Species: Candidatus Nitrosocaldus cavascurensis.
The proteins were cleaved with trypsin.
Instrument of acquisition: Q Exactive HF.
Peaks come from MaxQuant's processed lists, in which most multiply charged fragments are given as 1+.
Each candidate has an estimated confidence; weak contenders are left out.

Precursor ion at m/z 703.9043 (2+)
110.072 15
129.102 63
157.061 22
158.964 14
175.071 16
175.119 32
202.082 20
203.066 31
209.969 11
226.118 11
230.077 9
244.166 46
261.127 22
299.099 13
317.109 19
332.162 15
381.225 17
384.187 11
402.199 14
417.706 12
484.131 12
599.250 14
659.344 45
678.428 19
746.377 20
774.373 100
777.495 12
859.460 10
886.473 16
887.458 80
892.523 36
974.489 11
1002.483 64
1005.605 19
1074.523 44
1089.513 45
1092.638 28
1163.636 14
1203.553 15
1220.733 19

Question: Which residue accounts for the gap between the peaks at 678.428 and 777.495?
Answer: Gap 99.067: valine (V), residue mass 99.068.

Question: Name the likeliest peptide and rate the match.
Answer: ADKSIDVAILHPK
Assignment confidence: 0.99

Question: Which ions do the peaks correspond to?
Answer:
129.102	y1-H2O
244.166	y2
892.523	y8
1092.638	y10
678.428	y6
1005.605	y9
1220.733	y11
381.225	y3
110.072	Imm-H
1163.636	b11
402.199	b4
777.495	y7
384.187	b4-H2O

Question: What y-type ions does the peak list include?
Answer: y2, y3, y6, y7, y8, y9, y10 and y11.

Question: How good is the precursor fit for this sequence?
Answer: The m/z should be 703.9037 in theory, so the error is +0.8 ppm.

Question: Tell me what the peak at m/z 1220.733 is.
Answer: m/z 1220.733: y11, the last 11 residues (KSIDVAILHPK), charge 1+.